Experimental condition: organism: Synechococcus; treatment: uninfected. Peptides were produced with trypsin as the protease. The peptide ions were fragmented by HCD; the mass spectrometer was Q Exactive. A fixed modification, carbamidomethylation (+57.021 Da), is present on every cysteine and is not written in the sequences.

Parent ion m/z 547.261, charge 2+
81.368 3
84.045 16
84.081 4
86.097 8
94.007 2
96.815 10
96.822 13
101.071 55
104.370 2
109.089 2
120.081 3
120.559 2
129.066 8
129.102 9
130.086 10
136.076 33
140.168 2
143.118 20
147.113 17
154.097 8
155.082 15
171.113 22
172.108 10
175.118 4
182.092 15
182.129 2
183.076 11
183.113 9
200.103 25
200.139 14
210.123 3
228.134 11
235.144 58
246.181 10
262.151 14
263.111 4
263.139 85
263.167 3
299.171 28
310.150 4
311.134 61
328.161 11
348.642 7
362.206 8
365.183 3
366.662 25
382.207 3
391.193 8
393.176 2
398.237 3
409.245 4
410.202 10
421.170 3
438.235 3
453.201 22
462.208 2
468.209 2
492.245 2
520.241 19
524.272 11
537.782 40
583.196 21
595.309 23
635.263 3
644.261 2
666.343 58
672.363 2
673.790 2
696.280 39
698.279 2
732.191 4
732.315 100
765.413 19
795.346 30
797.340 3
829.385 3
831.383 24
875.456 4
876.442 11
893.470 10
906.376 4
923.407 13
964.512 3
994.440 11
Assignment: VYVPDEESR [0.99]
Chemical formula: C47H72N12O18
Theoretical neutral mass: 1092.5088 Da
Share of listed intensity explained: 34%
Cleavages seen: 8 of 8
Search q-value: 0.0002
Neutral mass: 1092.507 Da
Order taken from the database: none
Marked peaks:
ion	m/z
imm. E-H2O	84.045
imm. Y	136.076
y1	175.118
a2	235.144
y2	262.151
b2	263.139
b3	362.206
y6²⁺	366.662
y3	391.193
y4	520.241
y5	635.263
y6	732.315
y7	831.383
y8	994.440
Likely co-fragmented peptide: QAQVAADYVK (2+), giving y1 147.113, b2 200.103, y2 246.181, b3 328.161, y3 409.245, y4 524.272, y5 595.309, y6 666.343, y7 765.413, y8 893.470, y9 964.512